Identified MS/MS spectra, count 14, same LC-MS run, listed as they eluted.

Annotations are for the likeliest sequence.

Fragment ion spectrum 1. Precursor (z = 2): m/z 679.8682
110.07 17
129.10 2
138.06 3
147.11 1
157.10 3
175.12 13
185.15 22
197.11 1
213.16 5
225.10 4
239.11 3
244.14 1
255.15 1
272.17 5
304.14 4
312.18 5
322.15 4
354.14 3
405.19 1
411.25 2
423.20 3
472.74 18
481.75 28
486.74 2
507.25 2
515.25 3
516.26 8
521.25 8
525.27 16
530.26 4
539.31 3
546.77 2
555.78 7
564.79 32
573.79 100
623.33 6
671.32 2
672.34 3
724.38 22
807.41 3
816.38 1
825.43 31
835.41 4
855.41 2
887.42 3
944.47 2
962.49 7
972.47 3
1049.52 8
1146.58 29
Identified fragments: y1 175.12, y2 312.18, y3 411.25, y4 539.31, y6 724.38, y7 825.43, y8 962.49, y8++ 481.75, y9 1049.52, y9++ 525.27, y10 1146.58, y10++ 573.79, y11++ 623.33, b2 213.16, y8-H2O++ 472.74, y9-H2O++ 516.26, y10-H2O++ 564.79, SH internal 225.10, HT internal 239.11, PSH-H2O internal 304.14, PSH internal 322.15, PSHT internal 423.20, H immonium 110.07
Peptide: LVPSHTGQQVHR (high)

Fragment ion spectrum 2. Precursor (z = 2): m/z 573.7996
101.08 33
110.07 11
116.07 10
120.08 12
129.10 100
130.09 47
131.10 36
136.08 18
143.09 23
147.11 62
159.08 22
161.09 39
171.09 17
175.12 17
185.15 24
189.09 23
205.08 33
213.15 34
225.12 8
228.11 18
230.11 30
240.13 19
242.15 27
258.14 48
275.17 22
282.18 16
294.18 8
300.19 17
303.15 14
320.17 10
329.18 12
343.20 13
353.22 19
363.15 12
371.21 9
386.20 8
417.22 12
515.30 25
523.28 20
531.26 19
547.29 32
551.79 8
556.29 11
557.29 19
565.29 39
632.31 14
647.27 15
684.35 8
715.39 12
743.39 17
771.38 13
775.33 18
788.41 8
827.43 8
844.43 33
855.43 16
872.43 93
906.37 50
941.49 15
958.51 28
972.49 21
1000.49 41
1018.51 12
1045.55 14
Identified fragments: y1 147.11, y2 275.17, y5 632.31, y6 788.41, y8 958.51, y9 1045.55, y9++ 523.28, b2 189.09, b5 515.30, b7 743.39, b8 872.43, b9 1000.49, y2-NH3 258.14, y3-H2O 386.20, y6-NH3 771.38, y8-NH3 941.49, a2 161.09, a7 715.39, a8 844.43, a9 972.49, precursor-NH3++ 565.29
Peptide: TSGLRPMEQK (high)

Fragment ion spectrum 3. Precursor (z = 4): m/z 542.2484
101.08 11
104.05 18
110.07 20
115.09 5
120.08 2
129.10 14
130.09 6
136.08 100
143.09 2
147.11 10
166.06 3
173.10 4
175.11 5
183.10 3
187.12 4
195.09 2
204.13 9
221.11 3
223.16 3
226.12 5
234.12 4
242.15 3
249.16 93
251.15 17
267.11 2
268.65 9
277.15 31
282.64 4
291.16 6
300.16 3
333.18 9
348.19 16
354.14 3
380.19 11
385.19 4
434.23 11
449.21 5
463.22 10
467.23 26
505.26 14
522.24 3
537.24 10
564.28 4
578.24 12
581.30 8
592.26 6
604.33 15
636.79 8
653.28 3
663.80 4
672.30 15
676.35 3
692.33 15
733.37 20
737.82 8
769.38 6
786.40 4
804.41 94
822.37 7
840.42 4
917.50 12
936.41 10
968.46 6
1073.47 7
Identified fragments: y1 147.11, y2 204.13, y4 348.19, y5 463.22, y6 578.24, y8 822.37, y9 936.41, y10 1073.47, y10++ 537.24, y12++ 636.79, y13++ 672.30, y14++ 737.82, b2 251.15, b3 380.19, b4 467.23, b5 564.28, b5++ 282.64, b6 692.33, y1-H2O 129.10, y1-NH3 130.09, y11-H2O++ 592.26, b4-H2O 449.21, a2 223.16, HES internal 354.14, M immonium 104.05, H immonium 110.07
Peptide: LHESPQMAAQHNMIDDGSGK (high)
Another precursor seems to contribute: YLAEVATGEK (2+), giving b2 277.15, y3 333.18, y4 434.23, y5 505.26, y6 604.33, y7 733.37, y8 804.41, y9 917.50

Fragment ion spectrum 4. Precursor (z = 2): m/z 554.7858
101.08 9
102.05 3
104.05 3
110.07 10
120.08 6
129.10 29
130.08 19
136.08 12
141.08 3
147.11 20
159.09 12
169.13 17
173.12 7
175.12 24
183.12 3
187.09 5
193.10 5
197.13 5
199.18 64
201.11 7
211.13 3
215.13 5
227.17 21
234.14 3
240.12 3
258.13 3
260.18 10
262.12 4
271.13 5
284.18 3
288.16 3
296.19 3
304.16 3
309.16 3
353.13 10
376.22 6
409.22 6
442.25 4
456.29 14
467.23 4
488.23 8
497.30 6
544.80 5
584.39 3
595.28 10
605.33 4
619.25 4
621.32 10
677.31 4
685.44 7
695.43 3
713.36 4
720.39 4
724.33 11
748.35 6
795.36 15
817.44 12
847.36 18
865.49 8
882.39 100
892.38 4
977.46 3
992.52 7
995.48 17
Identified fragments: y1 175.12, y2 304.16, y3 467.23, y4 595.28, y5 724.33, y6 795.36, y7 882.39, y8 995.48, b2 227.17, y8-H2O 977.46, a2 199.18, Y immonium 136.08
Peptide: ILSAEQYER (high)

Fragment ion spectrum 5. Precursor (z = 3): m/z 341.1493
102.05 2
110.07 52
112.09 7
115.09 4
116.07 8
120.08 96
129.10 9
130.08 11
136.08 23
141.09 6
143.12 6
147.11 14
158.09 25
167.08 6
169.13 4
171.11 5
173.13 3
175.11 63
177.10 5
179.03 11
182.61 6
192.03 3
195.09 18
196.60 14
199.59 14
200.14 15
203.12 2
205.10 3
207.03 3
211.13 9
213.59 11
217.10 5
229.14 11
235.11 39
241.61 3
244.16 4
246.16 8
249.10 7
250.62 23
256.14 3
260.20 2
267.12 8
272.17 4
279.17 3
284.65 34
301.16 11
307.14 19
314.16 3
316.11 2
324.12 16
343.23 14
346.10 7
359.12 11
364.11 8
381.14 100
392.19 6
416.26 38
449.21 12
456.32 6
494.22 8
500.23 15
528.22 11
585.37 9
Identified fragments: y3 381.14, y4 494.22, b3 324.12, b5 528.22, y1-NH3 158.09, y3-NH3 364.11, a5 500.23, E immonium 102.05, H immonium 110.07, R-NH3 immonium 112.09, F immonium 120.08
Peptide: GEHGFIGC(mmts)R (fairly high)

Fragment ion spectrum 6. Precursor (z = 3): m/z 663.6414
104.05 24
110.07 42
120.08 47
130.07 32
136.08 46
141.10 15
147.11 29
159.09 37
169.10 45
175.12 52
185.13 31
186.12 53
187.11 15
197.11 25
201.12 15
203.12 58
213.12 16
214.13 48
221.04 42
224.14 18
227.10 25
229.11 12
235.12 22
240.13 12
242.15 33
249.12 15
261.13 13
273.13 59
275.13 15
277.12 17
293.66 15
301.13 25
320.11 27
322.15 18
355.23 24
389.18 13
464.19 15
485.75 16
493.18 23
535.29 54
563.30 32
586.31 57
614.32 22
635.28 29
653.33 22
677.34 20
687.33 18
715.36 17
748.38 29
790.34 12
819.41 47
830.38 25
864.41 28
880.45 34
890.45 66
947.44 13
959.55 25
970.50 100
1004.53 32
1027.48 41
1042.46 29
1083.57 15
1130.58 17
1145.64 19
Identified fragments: y4 586.31, y4++ 293.66, y5 715.36, y6 830.38, y8 1042.46, y13++ 790.34, b10-NH3 1027.48, a2 186.12, H immonium 110.07, W immonium 159.09
Peptide: NVVPHDIGDPDDEPWQR (fairly high)

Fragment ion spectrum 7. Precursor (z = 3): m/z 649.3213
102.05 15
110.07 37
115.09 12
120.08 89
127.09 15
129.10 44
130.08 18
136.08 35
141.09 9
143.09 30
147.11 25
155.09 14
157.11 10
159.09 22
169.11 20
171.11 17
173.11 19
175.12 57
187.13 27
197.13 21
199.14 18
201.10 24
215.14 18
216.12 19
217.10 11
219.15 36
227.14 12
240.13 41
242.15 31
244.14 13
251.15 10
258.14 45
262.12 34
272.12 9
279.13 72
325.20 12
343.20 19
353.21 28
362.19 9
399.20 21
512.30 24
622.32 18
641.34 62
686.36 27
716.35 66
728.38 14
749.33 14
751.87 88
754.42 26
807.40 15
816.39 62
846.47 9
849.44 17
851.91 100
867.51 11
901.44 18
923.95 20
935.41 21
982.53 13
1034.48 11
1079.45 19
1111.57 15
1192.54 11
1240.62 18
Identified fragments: y1 175.12, y3 399.20, y4 512.30, y5 641.34, y6 754.42, y7 867.51, y8 982.53, y9 1111.57, y10 1240.62, y12++ 728.38, y15++ 923.95, b9 1079.45, b10 1192.54, a2 219.15, E immonium 102.05, H immonium 110.07, F immonium 120.08
Peptide: VFDESKEEDLIELSHR (high)

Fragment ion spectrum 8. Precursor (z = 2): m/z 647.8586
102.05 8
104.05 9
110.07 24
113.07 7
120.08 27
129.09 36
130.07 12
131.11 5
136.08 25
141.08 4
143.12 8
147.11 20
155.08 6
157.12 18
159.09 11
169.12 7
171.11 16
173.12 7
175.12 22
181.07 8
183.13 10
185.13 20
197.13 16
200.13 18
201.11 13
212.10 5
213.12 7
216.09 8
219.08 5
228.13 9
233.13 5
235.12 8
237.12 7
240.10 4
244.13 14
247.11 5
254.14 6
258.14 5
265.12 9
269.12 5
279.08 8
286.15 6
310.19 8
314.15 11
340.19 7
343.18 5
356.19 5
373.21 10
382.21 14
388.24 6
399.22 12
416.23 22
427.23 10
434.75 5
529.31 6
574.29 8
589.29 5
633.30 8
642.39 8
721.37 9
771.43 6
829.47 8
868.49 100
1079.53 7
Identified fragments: y1 175.12, y4 416.23, y5 529.31, y6 642.39, y7 771.43, y8 868.49, y8++ 434.75, b4 314.15, b5 427.23, LPE internal 340.19, GANL internal 356.19, E immonium 102.05
Peptide: AGANLPEIIPGSR (high)

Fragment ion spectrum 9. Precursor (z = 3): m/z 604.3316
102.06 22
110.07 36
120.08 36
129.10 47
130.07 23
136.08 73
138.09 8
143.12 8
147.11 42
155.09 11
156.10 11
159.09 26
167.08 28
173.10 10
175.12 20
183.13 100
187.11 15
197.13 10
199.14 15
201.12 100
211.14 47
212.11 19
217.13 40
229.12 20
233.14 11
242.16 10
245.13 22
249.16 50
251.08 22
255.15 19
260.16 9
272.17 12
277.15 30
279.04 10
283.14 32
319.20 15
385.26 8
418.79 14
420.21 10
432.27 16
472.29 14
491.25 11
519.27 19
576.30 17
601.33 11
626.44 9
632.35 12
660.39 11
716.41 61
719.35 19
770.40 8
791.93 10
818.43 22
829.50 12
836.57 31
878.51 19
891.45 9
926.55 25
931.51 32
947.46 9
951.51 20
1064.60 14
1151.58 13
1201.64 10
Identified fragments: y1 147.11, y3 319.20, y6 660.39, y8 951.51, y9 1064.60, y10 1201.64, y10++ 601.33, y14++ 791.93, b2 229.12, b10 1151.58, b10++ 576.30, a1 102.06, a2 201.12, PNA internal 283.14, PNAVH internal 519.27, PNAVHL internal 632.35, H immonium 110.07, Y immonium 136.08
Peptide: EVPNAVHLYQLDITAK (fairly high)

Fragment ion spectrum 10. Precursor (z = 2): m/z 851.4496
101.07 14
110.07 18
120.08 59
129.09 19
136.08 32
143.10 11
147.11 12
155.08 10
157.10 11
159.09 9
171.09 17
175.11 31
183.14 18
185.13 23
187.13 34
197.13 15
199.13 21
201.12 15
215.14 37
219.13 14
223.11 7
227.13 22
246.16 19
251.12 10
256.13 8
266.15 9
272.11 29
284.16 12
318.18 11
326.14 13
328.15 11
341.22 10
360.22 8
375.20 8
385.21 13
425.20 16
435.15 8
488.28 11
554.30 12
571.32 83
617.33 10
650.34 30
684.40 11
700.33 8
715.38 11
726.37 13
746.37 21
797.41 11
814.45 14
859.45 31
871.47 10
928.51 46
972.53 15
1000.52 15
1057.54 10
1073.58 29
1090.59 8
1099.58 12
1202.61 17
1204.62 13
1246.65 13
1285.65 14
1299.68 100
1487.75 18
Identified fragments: y2 246.16, y3 375.20, y4 488.28, y5 617.33, y6 746.37, y7 859.45, y8 972.53, y9 1073.58, y10 1202.61, y11 1299.68, y11++ 650.34, y13 1487.75, b2 215.14, b2-H2O 197.13, b3-H2O 284.16, b4-H2O 385.21, TPE internal 328.15
Peptide: LTSTPETLLEEIEAR (high)

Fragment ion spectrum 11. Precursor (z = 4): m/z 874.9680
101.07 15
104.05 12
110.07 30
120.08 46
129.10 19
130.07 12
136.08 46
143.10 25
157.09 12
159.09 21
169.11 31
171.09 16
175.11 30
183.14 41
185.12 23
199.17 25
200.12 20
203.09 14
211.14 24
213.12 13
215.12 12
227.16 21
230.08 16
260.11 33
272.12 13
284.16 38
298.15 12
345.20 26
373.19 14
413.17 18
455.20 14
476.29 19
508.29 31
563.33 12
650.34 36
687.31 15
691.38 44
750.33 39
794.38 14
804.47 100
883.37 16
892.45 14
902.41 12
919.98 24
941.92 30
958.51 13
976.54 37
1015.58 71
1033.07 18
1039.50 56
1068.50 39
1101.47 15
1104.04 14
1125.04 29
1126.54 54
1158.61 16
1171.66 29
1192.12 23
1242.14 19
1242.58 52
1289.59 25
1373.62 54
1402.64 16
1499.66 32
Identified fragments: y4 476.29, y9 1015.58, y9++ 508.29, y11 1171.66, y17++ 919.98, y18++ 976.54, y19++ 1033.07, b5 563.33, b6 691.38, b7 804.47, b22++ 1192.12, PAED internal 413.17, Q immonium 101.07, M immonium 104.05, H immonium 110.07
Peptide: LIQHAQIPAEDSEIITNMAHLGVPIITDSTLR (fairly high)

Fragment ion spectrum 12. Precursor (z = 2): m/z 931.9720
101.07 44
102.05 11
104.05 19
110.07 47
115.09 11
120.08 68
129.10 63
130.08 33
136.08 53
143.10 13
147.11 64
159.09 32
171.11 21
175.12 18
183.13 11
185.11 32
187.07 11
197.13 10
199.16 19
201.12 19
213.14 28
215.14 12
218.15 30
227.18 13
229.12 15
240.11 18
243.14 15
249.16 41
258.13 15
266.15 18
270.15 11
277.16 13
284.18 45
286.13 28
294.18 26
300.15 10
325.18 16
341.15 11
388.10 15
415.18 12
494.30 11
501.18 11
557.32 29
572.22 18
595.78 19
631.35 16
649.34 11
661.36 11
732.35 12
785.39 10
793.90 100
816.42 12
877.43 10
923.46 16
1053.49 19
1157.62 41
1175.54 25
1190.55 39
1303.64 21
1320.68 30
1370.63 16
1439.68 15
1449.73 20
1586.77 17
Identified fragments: y1 147.11, y2 218.15, y9 1053.49, y10 1190.55, y10++ 595.78, y11 1303.64, y14++ 793.90, b2 277.16, y2-NH3 201.12, a2 249.16, precursor-NH3++ 923.46, PSVLHD internal 649.34, M immonium 104.05, H immonium 110.07, F immonium 120.08, Y immonium 136.08
Peptide: YIPSVLHDVEMVFDAK (fairly high)

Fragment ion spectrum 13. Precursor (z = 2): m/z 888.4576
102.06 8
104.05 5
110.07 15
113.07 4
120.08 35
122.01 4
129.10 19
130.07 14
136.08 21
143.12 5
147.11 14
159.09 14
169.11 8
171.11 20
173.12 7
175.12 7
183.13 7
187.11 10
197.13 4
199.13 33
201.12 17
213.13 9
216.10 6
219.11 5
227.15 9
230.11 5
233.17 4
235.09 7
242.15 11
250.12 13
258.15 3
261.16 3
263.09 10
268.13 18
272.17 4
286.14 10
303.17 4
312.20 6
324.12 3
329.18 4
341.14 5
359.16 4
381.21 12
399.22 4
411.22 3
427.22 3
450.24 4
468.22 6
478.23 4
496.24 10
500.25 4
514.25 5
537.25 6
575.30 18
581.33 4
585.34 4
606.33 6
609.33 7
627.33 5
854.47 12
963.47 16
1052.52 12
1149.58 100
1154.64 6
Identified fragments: y5 537.25, y10 1052.52, y11 1149.58, y11++ 575.30, b4 427.22, b5 514.25, b6 627.33, b5-H2O 496.24, b6-H2O 609.33, a4 399.22, IGA internal 242.15, PTS-H2O internal 268.13, PTS internal 286.14, F immonium 120.08
Peptide: DLPTSLPPGFTIGAIC(mmts)K (fairly high)

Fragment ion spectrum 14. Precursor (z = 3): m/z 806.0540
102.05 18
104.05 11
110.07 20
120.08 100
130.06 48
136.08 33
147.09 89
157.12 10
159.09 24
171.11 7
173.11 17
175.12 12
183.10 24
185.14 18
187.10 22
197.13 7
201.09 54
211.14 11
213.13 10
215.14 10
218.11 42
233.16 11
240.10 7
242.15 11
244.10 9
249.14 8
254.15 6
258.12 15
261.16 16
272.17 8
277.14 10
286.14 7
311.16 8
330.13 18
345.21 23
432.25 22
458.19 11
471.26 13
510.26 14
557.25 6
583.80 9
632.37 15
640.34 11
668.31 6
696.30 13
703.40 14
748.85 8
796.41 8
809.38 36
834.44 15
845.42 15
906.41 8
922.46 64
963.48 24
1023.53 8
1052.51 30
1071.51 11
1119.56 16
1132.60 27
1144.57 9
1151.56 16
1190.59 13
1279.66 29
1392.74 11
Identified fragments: y3 345.21, y3++ 173.11, y4 432.25, y6 632.37, y7 703.40, y8 834.44, y9 963.48, y11 1119.56, y12 1190.59, y16-H2O++ 845.42, GVE internal 286.14, E immonium 102.05, M immonium 104.05, F immonium 120.08
Peptide: FGQDFNEFLQAGVEMASLSPTK (fairly high)

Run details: Sample species: Gallus gallus. Sample conditions: strain: specific-pathogen-free White Leghorn; material: spleen; time: 4 days post-infection. Proteins were proteolysed with trypsin. Measurements were performed with Q Exactive as the instrument.